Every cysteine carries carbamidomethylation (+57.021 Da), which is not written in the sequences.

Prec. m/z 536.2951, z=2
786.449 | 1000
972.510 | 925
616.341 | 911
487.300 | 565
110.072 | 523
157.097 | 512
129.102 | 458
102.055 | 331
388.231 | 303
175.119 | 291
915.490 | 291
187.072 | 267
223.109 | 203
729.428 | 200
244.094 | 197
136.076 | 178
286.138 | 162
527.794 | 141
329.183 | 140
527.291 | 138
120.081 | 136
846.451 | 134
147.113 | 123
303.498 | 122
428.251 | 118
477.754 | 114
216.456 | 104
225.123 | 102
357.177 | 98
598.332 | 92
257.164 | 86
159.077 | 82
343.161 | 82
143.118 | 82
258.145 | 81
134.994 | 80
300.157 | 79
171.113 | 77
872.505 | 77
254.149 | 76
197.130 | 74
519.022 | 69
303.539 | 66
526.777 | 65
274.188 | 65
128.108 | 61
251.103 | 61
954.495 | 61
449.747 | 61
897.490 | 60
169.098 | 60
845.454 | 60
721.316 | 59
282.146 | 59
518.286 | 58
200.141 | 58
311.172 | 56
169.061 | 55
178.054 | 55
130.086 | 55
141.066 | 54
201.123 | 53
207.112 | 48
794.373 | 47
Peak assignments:
102.055 → imm E
129.102 → a2
143.118 → int GL-CO
157.097 → b2
159.077 → int GE-CO
169.061 → int GE-H2O
171.113 → int GL
175.119 → y1
187.072 → int GE
244.094 → int GEG
257.164 → y2-NH3
258.145 → a3
274.188 → y2
286.138 → b3
300.157 → y5-NH3^2
343.161 → b4
357.177 → int GEGL
388.231 → y3
477.754 → y9-H2O^2
487.300 → y4
527.291 → prec-H2O^2
527.794 → prec-H2O^2 iso1
598.332 → y5-H2O
616.341 → y5
729.428 → y6
786.449 → y7
915.490 → y8
954.495 → y9-H2O
972.510 → y9
Candidate: VGEGLEVNVR (confidence 0.99)
PTMs: none | Chemical formula: C45H78N14O16 | Precursor error: +3.4 ppm | Explained intensity: 70% | Cleavages seen: 9 of 9 | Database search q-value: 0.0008 | Observed mass: 1070.576 Da | Residues the ladder does not order: none

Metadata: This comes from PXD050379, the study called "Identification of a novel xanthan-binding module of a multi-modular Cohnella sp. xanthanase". The origin of the sample is Cohnella sp. Conditions of this sample: strain: 56 VKM B-36720; genome: JAZDQE000000000; material: culture supernatant (secretome); extract: in-gel tryptic digest. Proteins were digested with trypsin. How were the spectra acquired? On Q Exactive HF, using HCD.